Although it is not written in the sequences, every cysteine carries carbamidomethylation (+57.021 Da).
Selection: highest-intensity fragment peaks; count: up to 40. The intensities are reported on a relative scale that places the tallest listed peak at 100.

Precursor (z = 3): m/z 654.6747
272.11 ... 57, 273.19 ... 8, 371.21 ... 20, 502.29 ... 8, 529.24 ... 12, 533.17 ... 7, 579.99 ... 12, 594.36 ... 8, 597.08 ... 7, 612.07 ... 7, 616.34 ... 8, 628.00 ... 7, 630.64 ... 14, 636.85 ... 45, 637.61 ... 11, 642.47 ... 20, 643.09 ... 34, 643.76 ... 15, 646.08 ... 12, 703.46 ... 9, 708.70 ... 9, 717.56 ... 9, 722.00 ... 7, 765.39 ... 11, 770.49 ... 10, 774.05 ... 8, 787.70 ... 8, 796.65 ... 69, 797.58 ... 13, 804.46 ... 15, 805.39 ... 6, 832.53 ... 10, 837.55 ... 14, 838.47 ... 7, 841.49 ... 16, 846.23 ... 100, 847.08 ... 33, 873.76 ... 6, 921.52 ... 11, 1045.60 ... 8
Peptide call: DTAQLGALAGFLTSNMVPR (0.99)
Monoisotopic mass: 1961.0040 Da | Error: -0.9 ppm | Intensity explained: 60% | Backbone bonds with an ion: 13 of 18 | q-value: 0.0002 | Protein match: Phospholipid:diacylglycerol transferase (PDAT1, H6V961) | Residues: 473-491 | Species: Chlamydomonas reinhardtii | Order taken from the database: D1-T2, A3-Q4, G6-L8, P18-R19
Fragment matches:
272.11  y2
371.21  y3
502.29  y4
616.34  y5
703.46  y6
804.46  y7
533.17  y9++
597.08  y11++
717.56  y14++
774.05  y15++
873.76  y17++
529.24  b5
770.49  b8
841.49  b9
1045.60  b11
579.99  b12++
630.64  b13++
796.65  b16++
846.23  b17++
722.00  b15-H2O++
787.70  b16-H2O++
805.39  y7 isotope

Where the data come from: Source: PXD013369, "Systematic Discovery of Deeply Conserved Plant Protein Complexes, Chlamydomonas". The sample under study is from Chlamydomonas reinhardtii. The sample: run type: fraction series; strain: UTEX 2337 (cell wall-less); material: whole cells; extract: nuclear extract (CelLytic PN kit); method: size exclusion fractionation (BioSep-SEC-s4000), Orbitrap Fusion; fraction: 27. Peptides were generated by digestion with trypsin. Fragment masses are of low resolution, good to about 0.5 m/z.